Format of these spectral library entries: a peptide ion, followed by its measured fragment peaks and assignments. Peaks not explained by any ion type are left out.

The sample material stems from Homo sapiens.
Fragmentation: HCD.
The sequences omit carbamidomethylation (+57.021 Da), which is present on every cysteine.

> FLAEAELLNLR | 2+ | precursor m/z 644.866
102.05 0.04 (immonium E)
120.08 1.00 (immonium F)
157.13 0.11 (internal LA-CO)
158.09 0.04 (y1-NH3)
173.09 0.11 (internal AE-CO)
175.12 0.26 (y1)
183.08 0.03 (internal AE-H2O)
185.13 0.12 (internal LA)
200.14 0.04 (internal LN-CO)
201.09 0.23 (internal AE)
228.13 0.11 (internal LN)
233.16 0.74 (a2)
243.13 0.04 (internal EL)
261.16 0.31 (b2)
271.18 0.05 (y2-NH3)
272.12 0.07 (internal AEA)
288.20 0.05 (y2)
312.12 0.08 (internal EAE-H2O)
314.17 0.08 (internal LAE)
330.13 0.03 (internal EAE)
332.20 0.05 (b3)
341.22 0.04 (internal LLN)
385.22 0.04 (y3-NH3)
401.17 0.04 (internal AEAE)
402.25 0.06 (y3)
515.33 0.13 (y4)
628.41 0.14 (y5)
757.46 0.19 (y6)
828.49 0.37 (y7)
939.53 0.04 (y8-H2O)
957.54 0.24 (y8)
1028.57 0.58 (y9)
P(correct): 0.99

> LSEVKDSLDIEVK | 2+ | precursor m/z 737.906
129.10 0.87 (y1-H2O)
130.09 0.31 (y1-NH3)
147.11 0.29 (y1)
173.13 0.17 (a2)
183.11 0.38 (b2-H2O)
201.12 0.19 (b2)
228.17 0.21 (y2-H2O)
243.13 0.14 (internal IE)
246.18 0.88 (y2)
312.16 0.92 (b3-H2O)
316.15 0.21 (internal SEV)
330.17 0.29 (b3)
488.31 0.80 (y4)
803.45 0.22 (y7)
900.47 0.22 (y8-H2O)
918.48 0.99 (y8)
987.49 0.33 (b9)
1046.58 1.00 (y9)
1145.64 0.21 (y10)
P(correct): 0.99